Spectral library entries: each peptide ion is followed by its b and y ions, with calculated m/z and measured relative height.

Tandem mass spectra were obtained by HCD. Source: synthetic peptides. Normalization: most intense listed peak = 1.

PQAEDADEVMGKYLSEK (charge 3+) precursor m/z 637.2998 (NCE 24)
mz=147.113 int=0.08 y1
mz=226.119 int=0.43 b2
mz=276.155 int=0.03 y2
mz=297.156 int=0.09 b3
mz=363.187 int=0.07 y3
mz=412.729 int=0.05 y7++
mz=426.198 int=0.06 b4
mz=476.271 int=0.03 y4
mz=527.784 int=0.13 y9++
mz=541.225 int=0.06 b5
mz=592.305 int=0.12 y10++
mz=612.262 int=0.04 b6
mz=639.335 int=0.09 y5
mz=649.818 int=0.03 y11++
mz=685.337 int=0.10 y12++
mz=717.814 int=0.02 b13++
mz=727.289 int=0.12 b7
mz=742.851 int=0.10 y13++
mz=767.430 int=0.03 y6
mz=774.356 int=0.01 b14++
mz=807.372 int=0.16 y14++
mz=824.451 int=0.21 y7
mz=842.890 int=1.00 y15++
mz=856.332 int=0.22 b8
mz=882.393 int=0.03 b16++
mz=906.920 int=0.22 y16++
mz=955.492 int=0.19 y8
mz=1054.560 int=0.04 y9
mz=1086.441 int=0.03 b10

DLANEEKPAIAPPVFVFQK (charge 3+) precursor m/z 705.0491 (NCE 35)
mz=147.113 int=0.10 y1
mz=229.118 int=0.41 b2
mz=275.171 int=0.06 y2
mz=300.155 int=0.11 b3
mz=414.198 int=0.05 b4
mz=422.240 int=0.18 y3
mz=432.753 int=0.23 y7++
mz=481.279 int=1.00 y8++
mz=484.738 int=0.02 b9++
mz=521.308 int=0.10 y4
mz=543.241 int=0.09 b5
mz=668.377 int=0.20 y5
mz=672.284 int=0.07 b6
mz=721.432 int=0.04 y13++
mz=767.445 int=0.07 y6
mz=800.378 int=0.02 b7
mz=864.498 int=0.44 y7
mz=897.431 int=0.02 b8
mz=907.496 int=0.02 y16++
mz=943.015 int=0.03 y17++
mz=961.551 int=0.49 y8
mz=968.468 int=0.12 b9
mz=1032.588 int=0.08 y9
mz=1081.552 int=0.04 b10
mz=1152.589 int=0.07 b11
mz=1313.762 int=0.05 y12

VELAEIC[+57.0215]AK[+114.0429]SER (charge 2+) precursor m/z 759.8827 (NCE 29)
mz=175.119 int=0.13 y1
mz=229.118 int=0.74 b2
mz=342.202 int=0.32 b3
mz=391.194 int=0.20 y3
mz=413.239 int=0.14 b4
mz=542.282 int=0.15 b5
mz=589.285 int=0.15 y9++
mz=633.331 int=0.11 y4
mz=645.827 int=0.15 y10++
mz=704.369 int=0.30 y5
mz=864.399 int=1.00 y6
mz=977.483 int=0.76 y7
mz=1106.526 int=0.72 y8
mz=1177.563 int=0.53 y9
mz=1290.647 int=0.31 y10

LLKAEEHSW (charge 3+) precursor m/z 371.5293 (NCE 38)
mz=205.097 int=1.00 y1
mz=227.175 int=0.09 b2
mz=292.129 int=0.74 y2
mz=429.188 int=0.83 y3
mz=443.706 int=0.17 y7++
mz=558.231 int=0.23 y4
mz=687.273 int=0.17 y5
mz=758.310 int=0.77 y6
mz=886.405 int=0.17 y7

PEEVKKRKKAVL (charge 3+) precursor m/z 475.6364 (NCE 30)
mz=132.102 int=0.14 y1
mz=227.103 int=0.22 b2
mz=356.145 int=0.12 b3
mz=535.382 int=0.13 y9++
mz=562.351 int=0.10 b9++
mz=597.870 int=0.09 b10++
mz=599.903 int=0.69 y10++
mz=647.404 int=0.27 b11++
mz=664.425 int=1.00 y11++

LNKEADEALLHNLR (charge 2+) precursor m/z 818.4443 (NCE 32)
mz=175.119 int=0.15 y1
mz=228.134 int=0.15 b2
mz=288.203 int=0.12 y2
mz=356.229 int=0.09 b3
mz=402.246 int=0.24 y3
mz=485.272 int=0.32 b4
mz=539.305 int=0.53 y4
mz=556.309 int=0.09 b5
mz=576.312 int=0.03 y10++
mz=652.389 int=0.35 y5
mz=671.336 int=0.09 b6
mz=704.881 int=0.53 y12++
mz=761.902 int=0.18 y13++
mz=765.473 int=0.35 y6
mz=836.510 int=0.38 y7
mz=871.416 int=0.09 b8
mz=965.553 int=0.53 y8
mz=984.500 int=0.06 b9
mz=1080.580 int=0.62 y9
mz=1097.584 int=0.06 b10
mz=1151.617 int=1.00 y10
mz=1234.643 int=0.06 b11
mz=1280.659 int=0.76 y11
mz=1348.686 int=0.03 b12
mz=1408.754 int=0.15 y12

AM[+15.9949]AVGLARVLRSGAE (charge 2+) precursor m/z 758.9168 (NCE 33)
mz=148.060 int=0.41 y1
mz=219.080 int=0.59 b2
mz=219.098 int=0.18 y2
mz=290.117 int=1.00 b3
mz=363.151 int=0.24 y4
mz=389.185 int=0.12 b4
mz=519.252 int=0.29 y5
mz=536.317 int=0.18 y10++
mz=564.828 int=0.24 y11++
mz=577.845 int=0.29 b11++
mz=614.362 int=0.24 y12++
mz=632.336 int=0.41 y6
mz=649.872 int=0.82 b13++
mz=685.390 int=0.41 b14++
mz=723.398 int=0.29 y14++
mz=731.405 int=0.47 y7
mz=786.429 int=0.06 b8
mz=998.582 int=0.12 b10
mz=1128.648 int=0.12 y11

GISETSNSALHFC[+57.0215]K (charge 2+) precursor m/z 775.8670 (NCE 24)
mz=147.113 int=0.06 y1
mz=171.113 int=0.10 b2
mz=258.145 int=0.08 b3
mz=307.143 int=0.19 y2
mz=387.187 int=0.03 b4
mz=454.212 int=0.24 y3
mz=488.235 int=0.07 b5
mz=532.253 int=0.02 y9++
mz=575.267 int=0.02 b6
mz=582.777 int=0.14 y10++
mz=591.271 int=0.28 y4
mz=647.298 int=0.15 y11++
mz=689.310 int=0.01 b7
mz=690.814 int=1.00 y12++
mz=702.814 int=0.02 b13++
mz=704.355 int=0.10 y5
mz=747.356 int=0.03 y13++
mz=775.392 int=0.53 y6
mz=847.379 int=0.03 b9
mz=862.424 int=0.13 y7
mz=960.463 int=0.06 b10
mz=976.467 int=0.15 y8
mz=1063.499 int=0.31 y9
mz=1097.522 int=0.14 b11
mz=1164.547 int=0.28 y10
mz=1244.591 int=0.10 b12
mz=1293.589 int=0.06 y11
mz=1380.621 int=0.15 y12
mz=1404.621 int=0.05 b13

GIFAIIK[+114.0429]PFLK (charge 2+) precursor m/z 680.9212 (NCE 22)
mz=147.113 int=0.09 y1
mz=171.113 int=0.04 b2
mz=260.197 int=0.02 y2
mz=318.181 int=0.23 b3
mz=389.218 int=0.57 b4
mz=486.816 int=0.06 y7++
mz=502.302 int=0.50 b5
mz=504.318 int=0.53 y4
mz=522.334 int=0.12 y8++
mz=595.868 int=0.50 y9++
mz=615.386 int=0.24 b6
mz=746.456 int=0.51 y5
mz=857.524 int=0.35 b7
mz=859.540 int=1.00 y6
mz=972.624 int=0.45 y7
mz=1043.661 int=0.29 y8
mz=1101.646 int=0.03 b9
mz=1190.730 int=0.05 y9
mz=1214.730 int=0.12 b10

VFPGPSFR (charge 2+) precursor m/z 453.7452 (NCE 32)
mz=175.119 int=0.14 y1
mz=247.144 int=0.07 b2
mz=253.640 int=0.15 y4++
mz=322.187 int=0.02 y2
mz=330.677 int=0.50 y6++
mz=404.211 int=0.02 y7++
mz=409.219 int=0.05 y3
mz=506.272 int=0.34 y4
mz=563.294 int=0.60 y5
mz=660.346 int=1.00 y6